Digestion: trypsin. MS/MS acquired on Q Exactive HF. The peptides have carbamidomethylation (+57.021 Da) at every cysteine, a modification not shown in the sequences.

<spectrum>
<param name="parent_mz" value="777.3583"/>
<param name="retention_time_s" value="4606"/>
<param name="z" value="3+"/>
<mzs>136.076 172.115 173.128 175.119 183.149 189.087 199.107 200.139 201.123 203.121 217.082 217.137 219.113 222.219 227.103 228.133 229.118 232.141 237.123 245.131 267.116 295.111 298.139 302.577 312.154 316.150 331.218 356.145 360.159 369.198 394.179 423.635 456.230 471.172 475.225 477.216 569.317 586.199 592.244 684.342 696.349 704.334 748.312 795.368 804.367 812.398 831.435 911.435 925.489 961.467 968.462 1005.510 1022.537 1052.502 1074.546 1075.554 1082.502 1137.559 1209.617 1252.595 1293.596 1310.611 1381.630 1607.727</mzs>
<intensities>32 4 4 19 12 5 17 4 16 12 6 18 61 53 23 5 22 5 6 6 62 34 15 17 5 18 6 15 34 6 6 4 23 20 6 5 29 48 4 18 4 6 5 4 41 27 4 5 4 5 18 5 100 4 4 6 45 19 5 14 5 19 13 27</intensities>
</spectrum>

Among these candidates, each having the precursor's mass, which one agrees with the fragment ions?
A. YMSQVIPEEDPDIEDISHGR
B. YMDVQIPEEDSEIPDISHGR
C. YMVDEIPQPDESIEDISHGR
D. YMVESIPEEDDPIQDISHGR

YMVESIPEEDDPIQDISHGR (D). The number of matched b and y ions is 7 for A, 8 for B, 9 for C and 16 for D.

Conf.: 99%
Interpreted peaks: 175.119 = y1, 232.141 = y2, 369.198 = y3, 456.230 = y4, 569.317 = y5, 684.342 = y6, 812.398 = y7, 925.489 = y8, 1022.537 = y9, 1137.559 = y10, 1252.595 = y11, 1381.630 = y12, 1607.727 = y14, 804.367 = y14^2, 295.111 = b2, 394.179 = b3, 795.368 = y7-NH3, 1005.510 = y9-NH3, 592.244 = b5-H2O, 267.116 = a2, 173.128 = SI-CO internal, 189.087 = ES-CO internal, 199.107 = PE-CO internal, 201.123 = SI internal, 217.082 = ES internal, 227.103 = PE internal, 229.118 = VE internal, 298.139 = VES-H2O internal, 316.150 = VES internal, 356.145 = PEE internal, 360.159 = MVE internal, 471.172 = PEED internal, 586.199 = PEEDD internal, 136.076 = imm. Y